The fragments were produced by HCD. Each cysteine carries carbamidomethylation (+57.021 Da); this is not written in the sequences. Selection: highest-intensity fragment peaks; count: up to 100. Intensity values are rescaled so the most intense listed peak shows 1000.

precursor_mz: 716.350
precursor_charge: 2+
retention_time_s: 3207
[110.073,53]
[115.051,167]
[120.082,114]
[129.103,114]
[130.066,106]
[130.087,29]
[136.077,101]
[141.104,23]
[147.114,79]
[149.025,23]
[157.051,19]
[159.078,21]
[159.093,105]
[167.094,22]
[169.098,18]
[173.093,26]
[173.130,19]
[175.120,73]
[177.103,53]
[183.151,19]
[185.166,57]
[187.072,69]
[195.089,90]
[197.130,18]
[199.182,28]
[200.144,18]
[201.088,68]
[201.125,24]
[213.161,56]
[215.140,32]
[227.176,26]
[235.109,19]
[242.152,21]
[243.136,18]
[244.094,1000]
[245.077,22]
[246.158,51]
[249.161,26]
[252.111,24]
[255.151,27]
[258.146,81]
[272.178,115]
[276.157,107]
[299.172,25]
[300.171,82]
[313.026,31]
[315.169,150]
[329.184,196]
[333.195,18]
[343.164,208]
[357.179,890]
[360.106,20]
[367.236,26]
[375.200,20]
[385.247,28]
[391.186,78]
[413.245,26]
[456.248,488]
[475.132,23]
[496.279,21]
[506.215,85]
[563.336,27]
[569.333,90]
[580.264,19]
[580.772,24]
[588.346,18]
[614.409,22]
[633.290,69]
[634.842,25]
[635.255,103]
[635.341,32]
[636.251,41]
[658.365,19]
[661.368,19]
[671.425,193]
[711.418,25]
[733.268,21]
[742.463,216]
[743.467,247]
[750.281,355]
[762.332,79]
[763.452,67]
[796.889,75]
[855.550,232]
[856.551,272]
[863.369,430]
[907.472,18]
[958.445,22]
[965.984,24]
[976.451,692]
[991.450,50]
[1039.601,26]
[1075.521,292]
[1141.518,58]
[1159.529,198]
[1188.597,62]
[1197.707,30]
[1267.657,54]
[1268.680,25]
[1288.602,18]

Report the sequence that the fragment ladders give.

Precursor at m/z 716.350 and 2+, hence neutral mass 1430.685 Da.

y series, reading in from the C-terminus, initial value water plus a proton (19.018):
y1 147.114: +128.096 = K
y2 276.157: +129.043 = E
y3 391.186: +115.029 = D
y4 506.215: +115.029 = D
y5 635.255: +129.040 = E
y6 750.281: +115.026 = D
y7 863.369: +113.088 = L/I
y8 976.451: +113.082 = L/I
y9 1075.521: +99.070 = V
y10 1188.597: +113.076 = L/I
End of the y ladder to MH+: 243.10 = a gap, perhaps D + Q, or E + N, or G + W

From a start of one proton (1.007), the b ions read from the N-terminal end:
b(n) 115.051: +114.044 = maybe N, or G + G
b(n) 244.094: +129.043 = E
b(n) 357.179: +113.085 = L/I
b(n) 456.248: +99.069 = V
b(n) 569.333: +113.085 = L/I

The steps fix [114.044 Da]ELVLLDEDDEK, where a mass stands for residues that they leave open. Any L could be I.

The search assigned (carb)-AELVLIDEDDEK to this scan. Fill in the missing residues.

The gap of 114.044 is (carb)-A, calculated 114.043.
Calculated mass 1430.678 Da; observed 1430.685 Da.

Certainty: 99%
Fragment matches: 147.114 -> y1; 276.157 -> y2; 391.186 -> y3; 506.215 -> y4; 635.255 -> y5; 750.281 -> y6; 863.369 -> y7; 976.451 -> y8; 1075.521 -> y9; 1188.597 -> y10; 115.051 -> b1; 244.094 -> b2; 357.179 -> b3; 456.248 -> b4; 569.333 -> b5; 129.103 -> y1-18; 130.087 -> y1-17; 258.146 -> y2-18; 958.445 -> y8-18; 329.184 -> a3; 185.166 -> internal LV-28; 199.182 -> internal LI-28; 213.161 -> internal LV; 215.140 -> internal EL-28; 227.176 -> internal LI; 243.136 -> internal EL; 245.077 -> internal DE; 360.106 -> internal DED; 475.132 -> internal DEDD